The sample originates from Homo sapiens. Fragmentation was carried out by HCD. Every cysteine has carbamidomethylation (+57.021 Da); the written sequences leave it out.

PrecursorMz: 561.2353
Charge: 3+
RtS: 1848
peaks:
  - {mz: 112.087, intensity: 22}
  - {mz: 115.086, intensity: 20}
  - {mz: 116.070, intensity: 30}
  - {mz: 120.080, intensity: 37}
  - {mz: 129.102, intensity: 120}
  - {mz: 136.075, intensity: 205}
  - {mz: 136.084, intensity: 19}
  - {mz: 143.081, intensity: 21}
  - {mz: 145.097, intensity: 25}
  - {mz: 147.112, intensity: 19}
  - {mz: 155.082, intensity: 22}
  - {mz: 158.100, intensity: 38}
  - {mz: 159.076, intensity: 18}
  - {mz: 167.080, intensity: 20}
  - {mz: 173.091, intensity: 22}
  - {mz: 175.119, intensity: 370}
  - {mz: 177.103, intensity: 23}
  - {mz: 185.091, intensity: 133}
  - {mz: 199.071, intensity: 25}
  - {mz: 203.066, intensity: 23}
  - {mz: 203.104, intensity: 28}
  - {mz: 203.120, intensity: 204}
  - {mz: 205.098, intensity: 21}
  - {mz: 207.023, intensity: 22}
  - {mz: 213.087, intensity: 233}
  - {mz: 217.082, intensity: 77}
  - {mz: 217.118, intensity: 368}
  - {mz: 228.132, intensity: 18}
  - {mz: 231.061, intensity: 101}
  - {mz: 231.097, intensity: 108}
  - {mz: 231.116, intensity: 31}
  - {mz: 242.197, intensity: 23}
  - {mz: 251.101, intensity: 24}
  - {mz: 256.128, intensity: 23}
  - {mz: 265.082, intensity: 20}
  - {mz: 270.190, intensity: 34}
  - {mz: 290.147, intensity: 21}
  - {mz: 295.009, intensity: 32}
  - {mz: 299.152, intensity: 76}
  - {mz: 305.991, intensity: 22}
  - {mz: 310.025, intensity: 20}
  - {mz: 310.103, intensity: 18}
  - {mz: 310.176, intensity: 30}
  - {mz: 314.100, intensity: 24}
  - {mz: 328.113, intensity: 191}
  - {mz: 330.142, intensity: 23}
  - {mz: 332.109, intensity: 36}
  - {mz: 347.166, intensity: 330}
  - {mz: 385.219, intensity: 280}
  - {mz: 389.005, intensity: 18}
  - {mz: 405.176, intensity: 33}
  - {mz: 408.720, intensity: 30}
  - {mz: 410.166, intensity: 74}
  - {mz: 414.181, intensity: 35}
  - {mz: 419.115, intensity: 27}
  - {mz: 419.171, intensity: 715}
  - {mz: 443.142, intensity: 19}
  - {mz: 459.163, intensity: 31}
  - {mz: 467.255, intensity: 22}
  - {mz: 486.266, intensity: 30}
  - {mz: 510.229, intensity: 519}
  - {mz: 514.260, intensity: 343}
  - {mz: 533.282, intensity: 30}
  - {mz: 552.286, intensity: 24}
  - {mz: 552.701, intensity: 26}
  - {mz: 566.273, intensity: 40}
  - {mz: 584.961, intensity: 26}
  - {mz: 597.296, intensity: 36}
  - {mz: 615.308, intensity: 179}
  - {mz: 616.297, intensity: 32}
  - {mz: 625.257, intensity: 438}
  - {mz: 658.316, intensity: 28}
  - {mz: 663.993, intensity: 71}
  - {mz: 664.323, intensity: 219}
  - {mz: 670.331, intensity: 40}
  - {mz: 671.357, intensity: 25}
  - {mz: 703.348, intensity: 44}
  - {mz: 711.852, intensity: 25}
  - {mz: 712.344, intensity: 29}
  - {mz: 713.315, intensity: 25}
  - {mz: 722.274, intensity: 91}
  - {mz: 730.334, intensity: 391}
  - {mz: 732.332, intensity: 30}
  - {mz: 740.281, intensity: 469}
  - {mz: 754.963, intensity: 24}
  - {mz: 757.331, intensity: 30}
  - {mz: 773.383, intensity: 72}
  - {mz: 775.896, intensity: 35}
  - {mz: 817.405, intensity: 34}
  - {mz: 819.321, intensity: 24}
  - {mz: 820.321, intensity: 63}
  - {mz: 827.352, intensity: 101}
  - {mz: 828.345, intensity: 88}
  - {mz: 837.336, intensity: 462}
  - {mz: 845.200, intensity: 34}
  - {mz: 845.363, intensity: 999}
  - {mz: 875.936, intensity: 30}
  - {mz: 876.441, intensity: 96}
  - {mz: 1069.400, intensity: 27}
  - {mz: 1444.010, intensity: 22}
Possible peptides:
- RLDETDDPDDYGDR, 0.99
Formula: C67H100N20O31
Theoretical neutral mass: 1680.6863 Da
Bonds covered: 12 of 13
Organism: Homo sapiens
Neutral mass: 1680.684 Da
Residues the ladder does not order: R1-L2
Matched peaks: [(175.119, "y1 +R"), (290.147, "y2 +D"), (347.166, "y3 +G"), (510.229, "y4 +Y"), (625.257, "y5 +D"), (740.281, "y6 +D"), (837.336, "y7 +P"), (419.171, "y7^2+"), (270.190, "b2 +RL"), (385.219, "b3 +D"), (514.260, "b4 +E"), (615.308, "b5 +T"), (730.334, "b6 +D"), (845.363, "b7 +D"), (330.142, "y3-17"), (722.274, "y6-18"), (819.321, "y7-18"), (410.166, "y7-18^2+"), (597.296, "b5-18"), (299.152, "b5-18^2+"), (713.315, "b6-17"), (827.352, "b7-18"), (414.181, "b7-18^2+"), (242.197, "a2"), (486.266, "a4"), (185.091, "int. DP-28"), (199.071, "int. TD-18"), (203.066, "int. DD-28"), (203.104, "int. ET-28"), (213.087, "int. DP"), (217.082, "int. TD"), (231.061, "int. DD"), (231.097, "int. ET"), (314.100, "int. TDD-18"), (328.113, "int. DDP"), (332.109, "int. TDD"), (443.142, "int. DDPD"), (112.087, "imm. R-17"), (136.075, "imm. Y")]